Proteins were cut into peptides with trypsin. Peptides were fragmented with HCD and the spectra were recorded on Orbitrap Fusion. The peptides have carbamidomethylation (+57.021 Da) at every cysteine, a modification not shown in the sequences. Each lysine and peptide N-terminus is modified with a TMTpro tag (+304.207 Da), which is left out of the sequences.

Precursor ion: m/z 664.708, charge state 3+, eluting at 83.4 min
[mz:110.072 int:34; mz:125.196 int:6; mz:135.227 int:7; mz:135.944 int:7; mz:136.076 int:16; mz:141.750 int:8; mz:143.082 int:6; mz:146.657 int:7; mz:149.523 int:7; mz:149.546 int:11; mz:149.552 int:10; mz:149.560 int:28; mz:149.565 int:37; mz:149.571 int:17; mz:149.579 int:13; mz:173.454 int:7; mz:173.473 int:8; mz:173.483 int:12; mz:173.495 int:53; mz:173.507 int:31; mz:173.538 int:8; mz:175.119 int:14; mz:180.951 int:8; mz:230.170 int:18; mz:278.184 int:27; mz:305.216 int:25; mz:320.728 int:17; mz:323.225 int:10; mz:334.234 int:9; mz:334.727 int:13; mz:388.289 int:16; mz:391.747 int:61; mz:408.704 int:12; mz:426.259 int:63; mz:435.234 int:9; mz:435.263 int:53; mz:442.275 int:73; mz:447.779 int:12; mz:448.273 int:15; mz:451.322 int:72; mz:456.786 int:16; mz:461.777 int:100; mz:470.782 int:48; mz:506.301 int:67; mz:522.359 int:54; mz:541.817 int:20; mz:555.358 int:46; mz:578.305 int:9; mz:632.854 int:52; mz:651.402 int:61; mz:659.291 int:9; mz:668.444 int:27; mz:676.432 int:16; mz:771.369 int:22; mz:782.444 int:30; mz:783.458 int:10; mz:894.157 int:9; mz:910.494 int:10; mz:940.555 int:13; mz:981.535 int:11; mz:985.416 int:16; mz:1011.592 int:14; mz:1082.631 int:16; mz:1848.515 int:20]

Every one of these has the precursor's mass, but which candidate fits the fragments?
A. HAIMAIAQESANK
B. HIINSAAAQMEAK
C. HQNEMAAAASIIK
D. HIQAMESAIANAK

B, that is, HIINSAAAQMEAK. The b and y ions that match come to 2 for A, 19 for B, 2 for C and 5 for D.

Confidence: 0.90
Assignments: y_1 +K = 451.322; y_2 +A = 522.359; y_3 +E = 651.402; y_4 +M = 782.444; y_5 +Q = 910.494; y_6 +A = 981.535; b_1 +H = 442.275; b_2 +I = 555.358; b_2 2+ = 278.184; b_3 +I = 668.444; b_3 2+ = 334.727; b_4 2+ +N = 391.747; b_5 2+ +S = 435.263; b_6 +A = 940.555; b_6 2+ = 470.782; b_7 +A = 1011.592; b_7 2+ = 506.301; b_8 +A = 1082.631; b_8 2+ = 541.817; b_5-H2O 2+ = 426.259; b_6-H2O 2+ = 461.777; internal-AA = 143.082; imm. H = 110.072; intact tag = 305.216